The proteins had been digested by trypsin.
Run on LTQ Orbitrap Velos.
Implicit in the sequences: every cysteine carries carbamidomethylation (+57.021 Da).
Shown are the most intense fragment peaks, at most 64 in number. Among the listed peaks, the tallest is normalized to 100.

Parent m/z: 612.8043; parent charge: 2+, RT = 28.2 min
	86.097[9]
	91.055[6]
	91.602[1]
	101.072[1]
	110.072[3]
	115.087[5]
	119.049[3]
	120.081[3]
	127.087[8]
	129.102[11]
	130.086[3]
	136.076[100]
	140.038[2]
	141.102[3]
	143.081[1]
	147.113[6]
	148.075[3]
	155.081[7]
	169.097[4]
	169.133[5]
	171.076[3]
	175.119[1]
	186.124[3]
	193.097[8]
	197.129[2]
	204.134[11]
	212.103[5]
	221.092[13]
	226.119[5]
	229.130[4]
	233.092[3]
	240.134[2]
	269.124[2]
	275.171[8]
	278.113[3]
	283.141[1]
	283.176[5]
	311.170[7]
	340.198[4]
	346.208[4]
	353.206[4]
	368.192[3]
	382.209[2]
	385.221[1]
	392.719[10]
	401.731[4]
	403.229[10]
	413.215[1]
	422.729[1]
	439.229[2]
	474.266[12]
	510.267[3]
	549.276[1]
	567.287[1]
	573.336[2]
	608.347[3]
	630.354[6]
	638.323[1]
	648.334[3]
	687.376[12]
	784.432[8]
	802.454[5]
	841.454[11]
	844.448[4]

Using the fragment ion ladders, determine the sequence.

At charge 2+, a precursor m/z of 612.8043 gives a neutral mass of 1223.594 Da.

Reading the y ions from the C-terminus, with water plus a proton (19.018) as the start:
y1 147.113: +128.095 = K
y2 204.134: +57.021 = G
y3 275.171: +71.037 = A
y4 346.208: +71.037 = A
y5 403.229: +57.021 = G
y6 474.266: +71.037 = A
y7 573.336: +99.070 = V
y8 630.354: +57.018 = G
y9 687.376: +57.022 = G
y10 784.432: +97.056 = P
y11 841.454: +57.022 = G
Gap between the last y ion and the whole peptide (MH+): 383.15 = an open gap

What the steps support is (383.15 Da)GPGGVAGAAGK; they leave the rest open.

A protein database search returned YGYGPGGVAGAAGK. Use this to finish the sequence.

The gap of 383.15 is YGY, calculated 383.148.
The peptide's calculated mass is 1223.593 Da.

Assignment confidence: 99%
Labelled peaks:
mz,ion
147.113,y1 +K
204.134,y2 +G
275.171,y3 +A
346.208,y4 +A
403.229,y5 +G
474.266,y6 +A
573.336,y7 +V
630.354,y8 +G
687.376,y9 +G
784.432,y10 +P
392.719,y10^2+
841.454,y11 +G
221.092,b2 +YG
129.102,y1-H2O
130.086,y1-NH3
186.124,y2-H2O
193.097,a2
115.087,internal AA-CO
127.087,internal GP-CO
143.081,internal AA
155.081,internal GP
212.103,internal GPG
269.124,internal GPGG
278.113,internal GYG
311.170,internal PGGV
382.209,internal PGGVA
439.229,internal PGGVAG
136.076,imm. Y